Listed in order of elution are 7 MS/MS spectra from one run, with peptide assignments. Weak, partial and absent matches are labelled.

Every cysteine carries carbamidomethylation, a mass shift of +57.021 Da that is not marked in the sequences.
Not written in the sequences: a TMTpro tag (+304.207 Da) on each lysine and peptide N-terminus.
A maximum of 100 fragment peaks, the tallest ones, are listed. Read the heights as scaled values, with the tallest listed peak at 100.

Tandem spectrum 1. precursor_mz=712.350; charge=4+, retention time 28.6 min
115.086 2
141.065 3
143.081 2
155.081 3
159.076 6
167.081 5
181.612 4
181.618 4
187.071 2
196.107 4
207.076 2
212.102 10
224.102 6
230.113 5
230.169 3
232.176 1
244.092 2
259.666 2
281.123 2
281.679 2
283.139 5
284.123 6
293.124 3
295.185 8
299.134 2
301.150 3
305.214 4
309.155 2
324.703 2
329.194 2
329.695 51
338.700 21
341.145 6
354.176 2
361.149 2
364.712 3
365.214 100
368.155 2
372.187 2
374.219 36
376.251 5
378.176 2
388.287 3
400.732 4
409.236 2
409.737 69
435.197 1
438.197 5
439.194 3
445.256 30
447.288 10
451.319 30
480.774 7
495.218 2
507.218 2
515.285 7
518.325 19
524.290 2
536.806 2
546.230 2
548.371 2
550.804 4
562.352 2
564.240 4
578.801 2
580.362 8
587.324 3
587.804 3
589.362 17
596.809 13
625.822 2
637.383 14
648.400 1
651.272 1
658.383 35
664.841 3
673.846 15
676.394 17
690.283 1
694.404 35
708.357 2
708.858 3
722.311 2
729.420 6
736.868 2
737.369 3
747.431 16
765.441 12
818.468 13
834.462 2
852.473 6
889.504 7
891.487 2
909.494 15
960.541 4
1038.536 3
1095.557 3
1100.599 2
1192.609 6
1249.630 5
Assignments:
m/z 451.319: y1
m/z 580.362: y2
m/z 637.383: y3
m/z 694.404: y4
m/z 765.441: y5
m/z 852.473: y6
m/z 909.494: y7
m/z 1038.536: y8
m/z 1095.557: y9
m/z 1192.609: y10
m/z 596.809: y10(2+)
m/z 1249.630: y11
m/z 673.846: y12(2+)
m/z 376.251: b1
m/z 447.288: b2
m/z 518.325: b3
m/z 589.362: b4
m/z 676.394: b5
m/z 747.431: b6
m/z 818.468: b7
m/z 889.504: b8
m/z 960.541: b9
m/z 562.352: y2-H2O
m/z 281.679: y2-H2O(2+)
m/z 338.700: y4-H2O(2+)
m/z 374.219: y5-H2O(2+)
m/z 834.462: y6-H2O
m/z 891.487: y7-H2O
m/z 587.804: y10-H2O(2+)
m/z 664.841: y12-H2O(2+)
m/z 708.357: y13-H3PO4(2+)
m/z 736.868: y14-H3PO4(2+)
m/z 658.383: b5-H2O
m/z 729.420: b6-H2O
m/z 1100.599: b11-H2O
m/z 648.400: a5
m/z 115.086: int AA-CO
m/z 141.065: int AS-H2O
m/z 143.081: int AA
m/z 155.081: int PG
m/z 159.076: int AS
m/z 187.071: int GE
m/z 212.102: int GPG
m/z 230.113: int AAS
m/z 244.092: int GEG
m/z 284.123: int PGE
m/z 301.150: int AAAS
m/z 309.155: int PGPG
m/z 341.145: int GPGE
m/z 438.197: int PGPGE
m/z 495.218: int PGPGEG
m/z 305.214: intact tag
m/z 708.858: y13-H3PO4(2+) iso1
m/z 737.369: y14-H3PO4(2+) iso1
Best match: AAAASAAAASAASGS(ph)PGPGEGSAGGEK
Estimated probability: 65%
Not ruled out: AAAASAAAAS(ph)AASGSPGPGEGSAGGEK, probability 35%
Same sequence; the site is what is uncertain.
Source protein: Transcription intermediary factor 1-beta (TRIM28, Q13263)

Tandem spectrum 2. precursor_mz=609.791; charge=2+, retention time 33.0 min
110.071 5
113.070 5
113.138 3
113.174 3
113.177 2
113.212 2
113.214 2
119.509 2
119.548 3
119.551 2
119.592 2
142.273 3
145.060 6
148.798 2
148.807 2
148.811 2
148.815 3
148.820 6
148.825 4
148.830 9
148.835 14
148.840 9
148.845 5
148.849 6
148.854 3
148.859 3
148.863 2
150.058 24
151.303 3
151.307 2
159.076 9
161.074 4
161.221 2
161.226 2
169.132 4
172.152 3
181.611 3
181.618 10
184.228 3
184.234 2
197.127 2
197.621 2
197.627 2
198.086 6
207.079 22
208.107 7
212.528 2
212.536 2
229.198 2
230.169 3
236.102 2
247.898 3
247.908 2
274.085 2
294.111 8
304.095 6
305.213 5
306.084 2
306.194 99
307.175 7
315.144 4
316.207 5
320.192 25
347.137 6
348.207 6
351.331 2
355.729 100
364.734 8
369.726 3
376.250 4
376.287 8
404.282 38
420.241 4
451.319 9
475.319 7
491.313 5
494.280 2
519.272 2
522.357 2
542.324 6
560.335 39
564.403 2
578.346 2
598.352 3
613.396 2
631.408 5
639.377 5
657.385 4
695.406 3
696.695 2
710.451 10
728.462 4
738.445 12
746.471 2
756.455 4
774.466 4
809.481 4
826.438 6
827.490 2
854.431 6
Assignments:
m/z 150.058: y1
m/z 207.079: y2
m/z 294.111: y3
m/z 404.282: b1
m/z 491.313: b2
m/z 854.431: b5
m/z 347.137: y4-H2O
m/z 560.335: b3-H3PO4
m/z 657.385: b4-H3PO4
m/z 756.455: b5-H3PO4
m/z 827.490: b6-H3PO4
m/z 376.287: a1
m/z 826.438: a5
m/z 305.213: intact tag
Best match: VSS(ph)PVASGM
Estimated probability: 85%
Not ruled out: VSSPVAS(ph)GM, probability 10%
Same sequence; the site is what is uncertain.
Theoretical neutral mass: 1217.5688 Da | Explained intensity: 24% | Cleavages seen: 6 of 8 | Source protein: Tensin-1 (TNS1, Q9HBL0) | Cleavage: one end was not made by the enzyme | Residues the ladder does not order: S3-V5

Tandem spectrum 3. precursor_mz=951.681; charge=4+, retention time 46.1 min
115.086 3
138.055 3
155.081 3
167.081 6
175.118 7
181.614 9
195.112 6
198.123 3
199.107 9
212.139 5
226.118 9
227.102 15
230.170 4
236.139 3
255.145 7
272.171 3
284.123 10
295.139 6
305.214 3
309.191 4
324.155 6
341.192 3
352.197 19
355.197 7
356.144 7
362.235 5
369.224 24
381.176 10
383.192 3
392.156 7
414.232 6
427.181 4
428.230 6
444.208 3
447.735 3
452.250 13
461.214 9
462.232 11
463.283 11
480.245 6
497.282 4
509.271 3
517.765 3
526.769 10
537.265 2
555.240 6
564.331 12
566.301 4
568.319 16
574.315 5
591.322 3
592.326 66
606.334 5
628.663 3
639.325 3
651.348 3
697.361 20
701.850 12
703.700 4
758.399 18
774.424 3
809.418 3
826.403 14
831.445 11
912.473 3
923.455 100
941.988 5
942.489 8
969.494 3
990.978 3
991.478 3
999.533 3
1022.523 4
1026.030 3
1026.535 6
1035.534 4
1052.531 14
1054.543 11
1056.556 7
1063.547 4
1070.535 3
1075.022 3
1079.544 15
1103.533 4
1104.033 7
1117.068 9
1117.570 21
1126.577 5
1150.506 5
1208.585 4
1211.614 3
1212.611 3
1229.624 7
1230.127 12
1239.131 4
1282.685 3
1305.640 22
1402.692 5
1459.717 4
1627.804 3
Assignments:
m/z 175.118: y1
m/z 272.171: y2
m/z 369.224: y3
m/z 497.282: y4
m/z 568.319: y5
m/z 697.361: y6
m/z 826.403: y7
m/z 923.455: y8
m/z 462.232: y8(2+)
m/z 1022.523: y9
m/z 1079.544: y10
m/z 1208.585: y11
m/z 1305.640: y12
m/z 1402.692: y13
m/z 701.850: y13(2+)
m/z 1459.717: y14
m/z 1627.804: y16
m/z 362.235: b1
m/z 463.283: b2
m/z 592.326: b3
m/z 255.145: y2-NH3
m/z 352.197: y3-NH3
m/z 1117.068: y22-H3PO4(2+)
m/z 1229.624: y24-H3PO4(2+)
m/z 574.315: b3-H2O
m/z 758.399: b5-H3PO4
m/z 912.473: b7-H3PO4
m/z 969.494: b8-H3PO4
m/z 1150.506: b9-H3PO4
m/z 564.331: a3
m/z 155.081: int PG
m/z 195.112: int PP
m/z 198.123: int PQ-CO
m/z 199.107: int EP-CO
m/z 226.118: int PQ
m/z 227.102: int EP
m/z 284.123: int PEG
m/z 324.155: int PPE
m/z 341.192: int PSR
m/z 356.144: int PEE
m/z 381.176: int GPPE
m/z 383.192: int PEGV
m/z 427.181: int PEEA
m/z 480.245: int PPEGV
m/z 555.240: int PEEAQ
m/z 566.301: int PQPSR
m/z 305.214: intact tag
m/z 1117.570: y22-H3PO4(2+) iso1
m/z 1230.127: y24-H3PO4(2+) iso1
Best match: GTEPS(ph)PGGT(ph)PQPSRPVS(ph)PAGPPEGVPEEAQPPR
Estimated probability: 80%
Not ruled out: GTEPS(ph)PGGT(ph)PQPS(ph)RPVSPAGPPEGVPEEAQPPR, probability 15%
Same sequence; the site is what is uncertain.
Source protein: B-cell CLL/lymphoma 7 protein family member C (BCL7C, Q8WUZ0)

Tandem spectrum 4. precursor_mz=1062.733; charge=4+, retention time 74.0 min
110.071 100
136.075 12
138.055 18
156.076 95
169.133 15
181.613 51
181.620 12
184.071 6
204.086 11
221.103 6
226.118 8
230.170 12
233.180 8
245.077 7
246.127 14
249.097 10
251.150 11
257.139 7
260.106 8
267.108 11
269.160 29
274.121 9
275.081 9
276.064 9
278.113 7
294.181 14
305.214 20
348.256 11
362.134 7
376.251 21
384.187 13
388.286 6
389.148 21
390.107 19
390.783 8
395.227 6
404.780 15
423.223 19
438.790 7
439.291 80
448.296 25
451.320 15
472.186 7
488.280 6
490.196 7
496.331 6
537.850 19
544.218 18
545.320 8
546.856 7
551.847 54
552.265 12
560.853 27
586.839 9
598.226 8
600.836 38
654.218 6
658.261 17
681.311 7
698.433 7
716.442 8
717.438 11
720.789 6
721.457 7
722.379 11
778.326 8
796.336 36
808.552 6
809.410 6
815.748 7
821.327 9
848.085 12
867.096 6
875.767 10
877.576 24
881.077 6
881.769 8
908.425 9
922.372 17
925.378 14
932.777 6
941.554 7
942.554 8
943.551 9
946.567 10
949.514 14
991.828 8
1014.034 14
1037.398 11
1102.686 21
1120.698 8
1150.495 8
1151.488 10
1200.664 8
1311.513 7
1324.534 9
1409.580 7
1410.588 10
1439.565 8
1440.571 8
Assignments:
m/z 156.076: y1
m/z 269.160: y2
m/z 384.187: y3
m/z 544.218: y4
m/z 658.261: y5
m/z 821.327: y6
m/z 922.372: y7
m/z 1037.398: y8
m/z 1409.580: y11
m/z 376.251: b1
m/z 808.552: b2
m/z 404.780: b2(2+)
m/z 488.280: b3(2+)
m/z 1200.664: b5
m/z 600.836: b5(2+)
m/z 251.150: y2-H2O
m/z 877.576: b3-H3PO4
m/z 439.291: b3-H3PO4(2+)
m/z 1102.686: b5-H3PO4
m/z 551.847: b5-H3PO4(2+)
m/z 698.433: b8-H3PO4(2+)
m/z 949.514: b12-H3PO4(2+)
m/z 1014.034: b13-H3PO4(2+)
m/z 348.256: a1
m/z 226.118: int PQ
m/z 245.077: int ED
m/z 246.127: int CL-CO
m/z 249.097: int EH-H2O
m/z 260.106: int VC
m/z 267.108: int EH
m/z 274.121: int CL
m/z 275.081: int NC
m/z 276.064: int CD
m/z 278.113: int YN
m/z 294.181: int PPV
m/z 389.148: int CLD
m/z 390.107: int NCD
m/z 423.223: int PPVE
m/z 490.196: int CLDT
m/z 552.265: int PPVEE
m/z 681.311: int PPVEEE
m/z 110.071: H immonium
m/z 136.075: Y immonium
m/z 305.214: intact tag
m/z 1410.588: y11 iso1
Best match: AKS(ph)PQPPVEEEDEHFDDTVVCLDTYNCDLH
Estimated probability: 99%
Not ruled out: nothing close
Theoretical neutral mass: 4246.8998 Da | Explained intensity: 60% | Cleavages seen: 13 of 29 | Source protein: Heterogeneous nuclear ribonucleoprotein U (HNRNPU, Q00839) | Cleavage: one end was not made by the enzyme | Residues the ladder does not order: P4-Q5, P6-V19, V20-L22

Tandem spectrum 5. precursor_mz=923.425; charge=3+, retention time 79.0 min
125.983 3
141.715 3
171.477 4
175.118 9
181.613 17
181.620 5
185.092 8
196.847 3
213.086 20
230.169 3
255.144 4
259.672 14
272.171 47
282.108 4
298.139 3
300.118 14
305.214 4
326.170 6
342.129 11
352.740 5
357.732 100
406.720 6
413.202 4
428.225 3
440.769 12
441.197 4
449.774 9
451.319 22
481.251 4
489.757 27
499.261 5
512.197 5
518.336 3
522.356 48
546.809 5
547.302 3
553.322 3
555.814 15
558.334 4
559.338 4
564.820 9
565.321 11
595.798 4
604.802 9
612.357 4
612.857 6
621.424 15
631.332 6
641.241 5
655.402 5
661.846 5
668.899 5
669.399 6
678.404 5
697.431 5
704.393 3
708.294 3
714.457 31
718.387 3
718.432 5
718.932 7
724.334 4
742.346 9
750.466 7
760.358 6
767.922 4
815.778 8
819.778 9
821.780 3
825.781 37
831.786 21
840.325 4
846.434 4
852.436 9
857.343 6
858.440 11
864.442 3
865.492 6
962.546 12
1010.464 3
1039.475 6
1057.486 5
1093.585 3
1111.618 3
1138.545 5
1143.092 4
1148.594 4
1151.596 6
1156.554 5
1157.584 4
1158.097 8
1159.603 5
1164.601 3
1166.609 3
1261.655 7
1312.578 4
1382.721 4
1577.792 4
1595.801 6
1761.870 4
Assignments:
m/z 175.118: y1
m/z 272.171: y2
m/z 840.325: y7
m/z 518.336: b2
m/z 259.672: b2(2+)
m/z 406.720: b4(2+)
m/z 604.802: b8(2+)
m/z 255.144: y2-NH3
m/z 428.225: y4-H3PO4
m/z 499.261: y5-H3PO4
m/z 742.346: y7-H3PO4
m/z 714.457: b4-H3PO4
m/z 357.732: b4-H3PO4(2+)
m/z 449.774: b6-H3PO4(2+)
m/z 489.757: b6-H2O(2+)
m/z 555.814: b8-H3PO4(2+)
m/z 595.798: b8-H2O(2+)
m/z 612.357: b9-H3PO4(2+)
m/z 668.899: b10-H3PO4(2+)
m/z 718.432: b11-H3PO4(2+)
m/z 1156.554: b18-H2O(2+)
m/z 282.108: int SPD-H2O
m/z 300.118: int SPD
m/z 326.170: int PDI
m/z 413.202: int SPDI
m/z 305.214: intact tag
m/z 669.399: b10-H3PO4(2+) iso1
m/z 718.932: b11-H3PO4(2+) iso1
Best match: GRLT(ph)PSPDIIVLS(ph)DNEASS(ph)PR
Estimated probability: 85%
Not ruled out: GRLT(ph)PSPDIIVLS(ph)DNEAS(ph)SPR, probability 5%
Same sequence; the site is what is uncertain.
Theoretical neutral mass: 2767.2557 Da | Explained intensity: 41% | Cleavages seen: 6 of 20 | Source protein: Transcriptional repressor p66-beta (GATAD2B, Q8WXI9) | Residues the ladder does not order: G1-R2, L3-T4, P5-D8, I9-D14, N15-S19

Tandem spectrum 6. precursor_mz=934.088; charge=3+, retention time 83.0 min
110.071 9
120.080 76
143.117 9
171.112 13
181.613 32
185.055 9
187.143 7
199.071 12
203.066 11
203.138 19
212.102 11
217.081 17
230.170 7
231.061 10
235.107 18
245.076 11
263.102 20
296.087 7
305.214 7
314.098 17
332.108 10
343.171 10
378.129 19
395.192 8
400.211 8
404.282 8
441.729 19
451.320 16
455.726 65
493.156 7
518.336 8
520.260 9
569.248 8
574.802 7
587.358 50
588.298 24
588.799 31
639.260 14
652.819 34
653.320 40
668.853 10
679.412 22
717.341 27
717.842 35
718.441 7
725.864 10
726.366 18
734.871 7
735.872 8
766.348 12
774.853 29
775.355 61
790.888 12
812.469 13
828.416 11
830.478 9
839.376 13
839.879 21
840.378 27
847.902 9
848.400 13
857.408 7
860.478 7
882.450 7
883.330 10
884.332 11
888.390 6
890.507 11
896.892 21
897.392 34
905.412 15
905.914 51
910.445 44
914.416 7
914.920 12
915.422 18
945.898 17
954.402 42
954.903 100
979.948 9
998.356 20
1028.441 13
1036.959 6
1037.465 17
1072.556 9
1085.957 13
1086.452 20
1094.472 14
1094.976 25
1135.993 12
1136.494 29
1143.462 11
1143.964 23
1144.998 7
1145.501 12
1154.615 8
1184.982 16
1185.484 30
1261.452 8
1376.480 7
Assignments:
m/z 203.138: y2
m/z 518.336: b2
m/z 343.171: b3(2+)
m/z 910.445: b5
m/z 455.726: b5(2+)
m/z 588.298: b8(2+)
m/z 652.819: b9(2+)
m/z 717.341: b10(2+)
m/z 774.853: b11(2+)
m/z 839.376: b12(2+)
m/z 896.892: b13(2+)
m/z 954.402: b14(2+)
m/z 587.358: b3-H3PO4
m/z 812.469: b5-H3PO4
m/z 725.864: b11-H3PO4(2+)
m/z 766.348: b11-NH3(2+)
m/z 847.902: b13-H3PO4(2+)
m/z 905.412: b14-H3PO4(2+)
m/z 1184.982: b18-NH3(2+)
m/z 882.450: a5
m/z 314.098: int DDT-H2O
m/z 332.108: int DDT
m/z 378.129: int DDF
m/z 395.192: int PPAE
m/z 493.156: int DDFD
m/z 639.260: int PPAEED
m/z 120.080: F immonium
m/z 305.214: intact tag
m/z 588.799: b8(2+) iso1
m/z 653.320: b9(2+) iso1
m/z 717.842: b10(2+) iso1
m/z 839.879: b12(2+) iso1
m/z 840.378: b12(2+) iso2
m/z 848.400: b13-H3PO4(2+) iso1
m/z 897.392: b13(2+) iso1
m/z 1185.484: b18-NH3(2+) iso1
Best match: GRS(ph)PQPPAEEDEDDFDDTLVAI
Estimated probability: 99%
Not ruled out: nothing close
Theoretical neutral mass: 2799.2449 Da | Explained intensity: 47% | Cleavages seen: 11 of 21 | Source protein: Heterogeneous nuclear ribonucleoprotein U-like protein 1 (HNRNPUL1, Q9BUJ2) | Cleavage: one end was not made by the enzyme | Residues the ladder does not order: G1-R2, P4-Q5, P6-A8, F15-V20, A21-I22

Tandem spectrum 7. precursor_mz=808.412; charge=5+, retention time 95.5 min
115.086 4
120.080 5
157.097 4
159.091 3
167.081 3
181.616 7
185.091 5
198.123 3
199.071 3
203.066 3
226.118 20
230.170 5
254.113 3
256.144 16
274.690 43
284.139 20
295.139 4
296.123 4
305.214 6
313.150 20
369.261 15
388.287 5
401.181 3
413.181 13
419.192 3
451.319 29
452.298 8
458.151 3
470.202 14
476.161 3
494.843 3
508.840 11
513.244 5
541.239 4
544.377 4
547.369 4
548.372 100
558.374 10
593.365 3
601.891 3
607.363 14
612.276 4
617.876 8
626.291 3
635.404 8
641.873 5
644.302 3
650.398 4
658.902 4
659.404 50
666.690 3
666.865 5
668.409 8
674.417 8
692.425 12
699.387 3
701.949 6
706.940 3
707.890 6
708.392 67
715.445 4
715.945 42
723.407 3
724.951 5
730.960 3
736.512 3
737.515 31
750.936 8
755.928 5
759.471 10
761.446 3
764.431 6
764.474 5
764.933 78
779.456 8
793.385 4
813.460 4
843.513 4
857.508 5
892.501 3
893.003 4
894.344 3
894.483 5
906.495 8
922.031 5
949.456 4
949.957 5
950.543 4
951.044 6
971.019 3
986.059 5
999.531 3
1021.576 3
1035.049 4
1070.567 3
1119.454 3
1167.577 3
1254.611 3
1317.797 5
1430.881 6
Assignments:
m/z 451.319: y1
m/z 548.372: y2
m/z 274.690: y2(2+)
m/z 635.404: y3
m/z 692.425: y4
m/z 779.456: y5
m/z 894.483: y6
m/z 1167.577: y9
m/z 1254.611: y10
m/z 793.385: y13(2+)
m/z 949.456: y16(2+)
m/z 737.515: b1
m/z 369.261: b1(2+)
m/z 607.363: b5(2+)
m/z 708.392: b7(2+)
m/z 764.933: b8(2+)
m/z 813.460: b9(2+)
m/z 906.495: b10(2+)
m/z 971.019: b11(2+)
m/z 999.531: b12(2+)
m/z 1035.049: b13(2+)
m/z 1070.567: b14(2+)
m/z 674.417: y4-H2O
m/z 761.446: y5-H2O
m/z 452.298: b3-H3PO4(2+)
m/z 508.840: b4-H3PO4(2+)
m/z 558.374: b5-H3PO4(2+)
m/z 601.891: b6-H3PO4(2+)
m/z 641.873: b6-H2O(2+)
m/z 1317.797: b7-H3PO4
m/z 659.404: b7-H3PO4(2+)
m/z 699.387: b7-H2O(2+)
m/z 1430.881: b8-H3PO4
m/z 715.945: b8-H3PO4(2+)
m/z 755.928: b8-H2O(2+)
m/z 764.474: b9-H3PO4(2+)
m/z 857.508: b10-H3PO4(2+)
m/z 922.031: b11-H3PO4(2+)
m/z 950.543: b12-H3PO4(2+)
m/z 986.059: b13-H3PO4(2+)
m/z 1021.576: b14-H3PO4(2+)
m/z 157.097: int SP-CO
m/z 167.081: int SP-H2O
m/z 185.091: int SP
m/z 198.123: int PQ-CO
m/z 203.066: int SD
m/z 226.118: int PQ
m/z 256.144: int PW-CO
m/z 284.139: int PW
m/z 295.139: int PQS-H2O
m/z 313.150: int PQS
m/z 413.181: int PWE
m/z 419.192: int SPSF
m/z 470.202: int PWEG
m/z 541.239: int PWEGA
m/z 612.276: int PWEGAA
m/z 644.302: int PQSPSF
m/z 120.080: F immonium
m/z 159.091: W immonium
m/z 305.214: intact tag
m/z 949.957: y16(2+) iso1
m/z 951.044: b12-H3PO4(2+) iso1
Best match: KPS(ph)LVSDLPWEGAAPQSPSFSGSEDSGSPK at M+1
Estimated probability: 98%
Not ruled out: nothing close
Theoretical neutral mass: 4036.0288 Da | Explained intensity: 83% | Cleavages seen: 19 of 29 | Source protein: Beta-2-syntrophin (SNTB2, Q13425) | Residues the ladder does not order: P2-V5, S6-D7, P15-S17, P18-F20, G22-E24

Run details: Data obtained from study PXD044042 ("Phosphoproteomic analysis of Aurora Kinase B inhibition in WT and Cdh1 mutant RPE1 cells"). The origin of the sample is Homo sapiens. The sample was digested using trypsin. Acquisition: HCD on Orbitrap Eclipse.